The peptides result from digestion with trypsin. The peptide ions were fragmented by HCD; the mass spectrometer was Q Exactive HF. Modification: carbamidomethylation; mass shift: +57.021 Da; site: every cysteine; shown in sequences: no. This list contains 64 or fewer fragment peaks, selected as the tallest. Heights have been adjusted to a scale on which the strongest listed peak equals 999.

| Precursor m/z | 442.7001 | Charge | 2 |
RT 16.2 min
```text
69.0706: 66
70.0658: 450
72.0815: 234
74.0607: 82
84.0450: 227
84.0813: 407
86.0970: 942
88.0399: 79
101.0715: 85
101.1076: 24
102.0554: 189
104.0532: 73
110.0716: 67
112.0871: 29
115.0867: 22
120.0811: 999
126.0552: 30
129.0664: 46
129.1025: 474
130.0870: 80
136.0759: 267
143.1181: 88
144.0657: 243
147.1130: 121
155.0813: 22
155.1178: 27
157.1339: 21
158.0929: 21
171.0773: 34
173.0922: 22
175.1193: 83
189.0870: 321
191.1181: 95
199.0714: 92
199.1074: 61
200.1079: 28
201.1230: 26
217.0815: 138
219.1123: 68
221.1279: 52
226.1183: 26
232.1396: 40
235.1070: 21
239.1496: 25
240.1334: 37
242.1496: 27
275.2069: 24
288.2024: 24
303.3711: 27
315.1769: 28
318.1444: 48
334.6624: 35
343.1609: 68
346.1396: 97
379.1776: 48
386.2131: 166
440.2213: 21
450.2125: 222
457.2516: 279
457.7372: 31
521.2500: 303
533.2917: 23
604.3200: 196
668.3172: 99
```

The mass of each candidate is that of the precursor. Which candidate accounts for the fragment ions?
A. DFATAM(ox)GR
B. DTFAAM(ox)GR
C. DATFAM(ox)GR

Candidate B. In terms of matched b and y ions, the counts are 4 for A, 8 for B and 4 for C.

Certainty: 99%
Ion assignments:
immonium T 74.0607
a1 88.0399
immonium M 104.0532
immonium R-NH3 112.0871
immonium F 120.0811
y1-NH3 158.0929
y1 175.1193
a2 189.0870
b2-H2O 199.0714
b2 217.0815
y2 232.1396
y3-CH4SO 315.1769
y6²⁺ 334.6624
b3-H2O 346.1396
y3 379.1776
y4-CH4SO 386.2131
y4 450.2125
y5-CH4SO 457.2516
y5 521.2500
y6-CH4SO 604.3200
y6 668.3172